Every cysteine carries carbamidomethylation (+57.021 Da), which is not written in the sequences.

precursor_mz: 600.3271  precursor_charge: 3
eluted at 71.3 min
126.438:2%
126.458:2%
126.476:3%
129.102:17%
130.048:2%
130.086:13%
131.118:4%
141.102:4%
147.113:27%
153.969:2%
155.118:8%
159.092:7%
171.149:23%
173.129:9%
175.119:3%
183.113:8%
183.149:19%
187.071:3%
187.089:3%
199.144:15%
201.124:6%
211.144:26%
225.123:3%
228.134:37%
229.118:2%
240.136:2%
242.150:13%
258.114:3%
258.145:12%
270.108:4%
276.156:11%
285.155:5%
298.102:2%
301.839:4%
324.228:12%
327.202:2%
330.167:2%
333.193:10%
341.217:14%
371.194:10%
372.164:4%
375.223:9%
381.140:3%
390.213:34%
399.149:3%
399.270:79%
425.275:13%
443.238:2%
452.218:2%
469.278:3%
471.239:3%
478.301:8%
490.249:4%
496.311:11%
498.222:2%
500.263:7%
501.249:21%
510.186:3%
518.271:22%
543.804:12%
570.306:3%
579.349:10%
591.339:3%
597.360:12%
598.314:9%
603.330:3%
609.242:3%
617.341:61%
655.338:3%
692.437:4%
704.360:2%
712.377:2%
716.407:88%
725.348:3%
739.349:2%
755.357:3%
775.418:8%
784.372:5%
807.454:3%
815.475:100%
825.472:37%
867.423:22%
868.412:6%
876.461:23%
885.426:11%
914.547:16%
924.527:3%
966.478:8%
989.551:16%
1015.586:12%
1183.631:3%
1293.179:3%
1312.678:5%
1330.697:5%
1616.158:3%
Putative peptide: NILQEGETVVVVQGWK
Certainty: 0.99
Chemical formula: C81H131N21O25
Calculated monoisotopic mass: 1797.9625 Da
Precursor mass error: -1.7 ppm
Explained intensity: 61%
Bond coverage: 14 of 15
Source protein: Pyruvate kinase (SMACR_04927, A0A8S8ZME6)
Location: 488-503
Termini: one end was not made by the enzyme
Stretches of unproven order: N1-I2
Fragment ions: y1-H2O+ 129.10; y1-NH3+ 130.09; y1+ 147.11; immonium W 159.09; internal-VV-CO 171.15; internal-TV-CO 173.13; internal-TV-H2O 183.11; internal-EG 187.07; internal-VV 199.14; internal-TV 201.12; b2+ 228.13; internal-LQ 242.15; internal-VQG 285.16; internal-VVQ 327.20; internal-ETV 330.17; y2+ 333.19; b3+ 341.22; internal-LQE 371.19; internal-QGW 372.16; y3+ 390.21; b4+ 469.28; y4-H2O+ 500.26; y4-NH3+ 501.25; y4+ 518.27; b5+ 598.31; y5+ 617.34; b6+ 655.34; y6+ 716.41; b7+ 784.37; y7+ 815.48; b8-H2O+ 867.42; b8-NH3+ 868.41; b8+ 885.43; y8+ 914.55; b9-H2O+ 966.48; y9+ 1015.59; y11-H2O+ 1183.63; y12-H2O+ 1312.68; y12+ 1330.70

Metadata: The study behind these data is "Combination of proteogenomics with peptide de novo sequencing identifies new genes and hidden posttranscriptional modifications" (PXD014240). Sample: Sordaria macrospora. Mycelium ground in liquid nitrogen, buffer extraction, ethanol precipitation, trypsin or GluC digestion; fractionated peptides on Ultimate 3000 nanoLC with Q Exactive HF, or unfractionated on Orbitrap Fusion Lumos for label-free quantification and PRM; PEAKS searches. The peptides come from proteins digested with trypsin.